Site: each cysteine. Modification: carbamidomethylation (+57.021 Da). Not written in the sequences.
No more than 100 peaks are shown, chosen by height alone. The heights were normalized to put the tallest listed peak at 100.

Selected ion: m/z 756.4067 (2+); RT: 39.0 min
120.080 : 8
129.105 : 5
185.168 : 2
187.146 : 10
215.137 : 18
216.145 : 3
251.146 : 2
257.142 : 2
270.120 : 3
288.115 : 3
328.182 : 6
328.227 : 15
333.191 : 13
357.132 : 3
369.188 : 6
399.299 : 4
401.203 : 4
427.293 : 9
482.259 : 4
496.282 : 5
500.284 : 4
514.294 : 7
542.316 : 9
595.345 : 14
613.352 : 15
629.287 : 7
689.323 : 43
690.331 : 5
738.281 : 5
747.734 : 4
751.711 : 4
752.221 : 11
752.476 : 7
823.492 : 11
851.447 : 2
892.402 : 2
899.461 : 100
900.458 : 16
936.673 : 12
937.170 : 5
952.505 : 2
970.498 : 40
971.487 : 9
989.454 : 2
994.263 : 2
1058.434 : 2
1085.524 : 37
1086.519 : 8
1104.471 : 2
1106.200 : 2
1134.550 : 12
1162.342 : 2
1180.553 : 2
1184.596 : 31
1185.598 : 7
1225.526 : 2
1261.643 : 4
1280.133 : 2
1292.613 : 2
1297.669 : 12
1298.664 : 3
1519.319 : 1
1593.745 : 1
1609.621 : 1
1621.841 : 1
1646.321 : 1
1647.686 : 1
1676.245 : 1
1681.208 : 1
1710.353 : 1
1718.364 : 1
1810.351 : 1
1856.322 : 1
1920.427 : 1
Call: TIIVDAPLPGSDTGR - 0.99
Calculated monoisotopic mass: 1510.7991 Da | Explained intensity: 70% | Bond coverage: 7 of 14 | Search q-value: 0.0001 | Observed mass: 1510.799 Da | Order taken from the database: T1-I2, P7-L8, P9-D12, T13-R15
Identified fragments:
- y9, 899.461
- y7, 689.323
- y10, 970.498
- y11, 1085.524
- y12, 1184.596
- b2, 215.137
- y9 iso1, 900.458
- b3, 328.227
- b6, 613.352
- b6-18, 595.345
- y3, 333.191
- y13, 1297.669
- b8, 823.492
- a2, 187.146
- b4, 427.293
- b5, 542.316
- y11 iso1, 1086.519
- y12 iso1, 1185.598
- y7 iso1, 690.331
- a4, 399.299
- y13 iso1, 1298.664
- y10-18, 952.505

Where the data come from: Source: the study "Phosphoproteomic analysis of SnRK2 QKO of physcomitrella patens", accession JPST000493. Phosphopeptide analysis by LC-MS/MS on a TripleTOF 5600; identification with Mascot and label-free quantification with Skyline. Recorded for this sample: organism: Physcomitrella patens. Digestion of the proteins employed trypsin. Spectra were acquired on TripleTOF 5600.